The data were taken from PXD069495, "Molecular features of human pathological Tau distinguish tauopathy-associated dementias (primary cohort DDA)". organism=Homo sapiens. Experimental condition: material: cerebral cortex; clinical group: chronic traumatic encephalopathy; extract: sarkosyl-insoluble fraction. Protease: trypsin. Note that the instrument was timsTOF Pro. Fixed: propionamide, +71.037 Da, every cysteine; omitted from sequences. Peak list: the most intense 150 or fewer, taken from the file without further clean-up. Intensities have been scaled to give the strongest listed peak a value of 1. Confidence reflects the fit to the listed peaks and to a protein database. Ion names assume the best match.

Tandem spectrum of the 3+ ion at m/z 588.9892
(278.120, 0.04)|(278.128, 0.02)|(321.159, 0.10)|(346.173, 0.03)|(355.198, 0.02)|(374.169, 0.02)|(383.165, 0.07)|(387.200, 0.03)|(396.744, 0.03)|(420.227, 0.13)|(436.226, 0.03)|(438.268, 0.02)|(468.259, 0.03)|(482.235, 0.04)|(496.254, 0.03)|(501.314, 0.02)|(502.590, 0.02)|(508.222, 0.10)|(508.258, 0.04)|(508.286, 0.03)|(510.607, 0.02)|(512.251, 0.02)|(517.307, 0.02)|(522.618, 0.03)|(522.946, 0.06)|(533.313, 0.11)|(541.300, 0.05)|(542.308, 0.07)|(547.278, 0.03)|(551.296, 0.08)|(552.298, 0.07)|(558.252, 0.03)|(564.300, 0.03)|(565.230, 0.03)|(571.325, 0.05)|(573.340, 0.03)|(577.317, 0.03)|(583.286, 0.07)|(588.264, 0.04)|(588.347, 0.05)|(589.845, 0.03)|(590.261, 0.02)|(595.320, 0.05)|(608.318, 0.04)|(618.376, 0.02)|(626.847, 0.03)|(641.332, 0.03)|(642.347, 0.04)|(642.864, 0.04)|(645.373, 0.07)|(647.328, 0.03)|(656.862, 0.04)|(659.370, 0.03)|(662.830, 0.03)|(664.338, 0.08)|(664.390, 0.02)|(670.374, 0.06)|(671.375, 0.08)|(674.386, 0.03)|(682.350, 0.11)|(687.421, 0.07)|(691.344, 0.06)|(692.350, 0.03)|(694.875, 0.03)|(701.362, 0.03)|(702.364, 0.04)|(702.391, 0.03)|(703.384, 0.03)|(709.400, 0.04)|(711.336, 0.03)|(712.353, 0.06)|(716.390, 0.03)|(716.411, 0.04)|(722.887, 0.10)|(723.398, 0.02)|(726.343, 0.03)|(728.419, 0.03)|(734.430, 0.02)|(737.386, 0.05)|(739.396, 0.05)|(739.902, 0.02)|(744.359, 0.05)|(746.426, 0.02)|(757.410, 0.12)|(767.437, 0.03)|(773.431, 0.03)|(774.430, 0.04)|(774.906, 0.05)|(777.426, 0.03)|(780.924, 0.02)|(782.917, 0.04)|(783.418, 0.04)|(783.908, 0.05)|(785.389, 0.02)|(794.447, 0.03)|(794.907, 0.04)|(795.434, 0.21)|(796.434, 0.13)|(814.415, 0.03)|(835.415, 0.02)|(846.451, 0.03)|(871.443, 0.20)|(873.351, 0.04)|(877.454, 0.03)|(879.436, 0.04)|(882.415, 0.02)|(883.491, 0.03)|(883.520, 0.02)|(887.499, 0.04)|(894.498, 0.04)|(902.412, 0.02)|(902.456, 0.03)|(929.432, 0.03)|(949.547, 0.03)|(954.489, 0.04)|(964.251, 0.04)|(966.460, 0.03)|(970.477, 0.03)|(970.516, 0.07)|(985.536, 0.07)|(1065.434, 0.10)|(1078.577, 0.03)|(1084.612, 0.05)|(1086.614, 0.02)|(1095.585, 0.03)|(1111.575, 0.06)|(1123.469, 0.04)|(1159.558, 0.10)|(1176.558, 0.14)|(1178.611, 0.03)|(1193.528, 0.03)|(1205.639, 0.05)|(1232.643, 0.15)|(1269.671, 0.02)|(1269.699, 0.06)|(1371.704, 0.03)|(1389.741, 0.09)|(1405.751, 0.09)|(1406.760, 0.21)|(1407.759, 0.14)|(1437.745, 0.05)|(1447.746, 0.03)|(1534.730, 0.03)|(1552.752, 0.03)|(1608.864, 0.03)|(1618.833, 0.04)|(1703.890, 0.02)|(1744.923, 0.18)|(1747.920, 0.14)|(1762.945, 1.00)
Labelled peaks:
y2+ 321.16
y3+ 420.23
y4+ 533.31
y5+ 670.37
y6+ 757.41
y7+ 871.44
y7++ 436.23
y8+ 970.52
y9++ 542.31
y11+ 1269.70
y12+ 1406.76
y13++ 739.40
y14++ 782.92
b5+ 496.25
b6+ 583.29
b7+ 682.35
b8+ 795.43
b9+ 894.50
b11+ 1095.59
b12+ 1232.64
b14++ 722.89
b15+ 1618.83
y11-NH3++ 626.85
y12-NH3+ 1389.74
y12-H2O++ 694.88
b7-H2O+ 664.34
b8-H2O+ 777.43
b12-NH3++ 608.32
a5+ 468.26
a8+ 767.44
int. SAHS 383.17
y13++ M+1 739.90
y14++ M+1 783.42
b8+ M+1 796.43
y12+ M+1 1407.76
Ranking:
1) SLSAHSVLVNSHLVCK | 0.99
Chemical formula: C76H129N23O23S; Theoretical neutral mass: 1763.9352 Da; Error: +6.0 ppm; Cleavages seen: 14 of 15; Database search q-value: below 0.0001; Source protein: Ephrin type-B receptor 6 (EPHB6, O15197); Position in protein: 795-810; Neutral mass: 1763.946 Da; Residues the ladder does not order: S1-L2